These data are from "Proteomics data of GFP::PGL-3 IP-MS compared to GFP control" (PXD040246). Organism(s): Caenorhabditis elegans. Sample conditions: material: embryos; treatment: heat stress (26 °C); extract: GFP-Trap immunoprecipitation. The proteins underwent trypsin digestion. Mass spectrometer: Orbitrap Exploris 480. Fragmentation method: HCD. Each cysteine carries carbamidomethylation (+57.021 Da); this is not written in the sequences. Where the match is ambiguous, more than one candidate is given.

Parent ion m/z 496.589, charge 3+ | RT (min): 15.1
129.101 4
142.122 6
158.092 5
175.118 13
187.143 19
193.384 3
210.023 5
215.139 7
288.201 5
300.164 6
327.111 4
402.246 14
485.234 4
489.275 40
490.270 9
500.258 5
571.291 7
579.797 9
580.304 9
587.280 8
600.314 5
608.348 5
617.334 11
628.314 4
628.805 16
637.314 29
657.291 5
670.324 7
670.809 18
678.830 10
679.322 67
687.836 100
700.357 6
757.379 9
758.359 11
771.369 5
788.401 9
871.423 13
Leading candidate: ITDRVDGNQSNLR 99%
Chemical formula: C59H102N22O23 | Monoisotopic mass: 1486.7488 Da | Explained intensity: 82% | Cleavages seen: 10 of 12 | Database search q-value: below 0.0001 | Source protein: Importin N-terminal domain-containing protein (imb-1, Q9BIB8) | Species: Caenorhabditis elegans | Precursor neutral mass: 1486.745 Da | Order taken from the database: R4-D6
Ion assignments: 158.092 -> y1-17, 175.118 -> y1, 187.143 -> a2, 215.139 -> b2, 288.201 -> y2, 300.164 -> y5-18^2, 402.246 -> y3, 489.275 -> y4, 571.291 -> y10-17^2, 579.797 -> y10^2, 580.304 -> y10^2 13C, 600.314 -> y5-17, 617.334 -> y5, 628.314 -> y11-18^2, 628.805 -> y11-17^2, 637.314 -> y11^2, 678.830 -> y12-18^2, 679.322 -> y12-17^2, 687.836 -> y12^2, 700.357 -> b6, 757.379 -> b7, 771.369 -> y7-17, 788.401 -> y7, 871.423 -> b8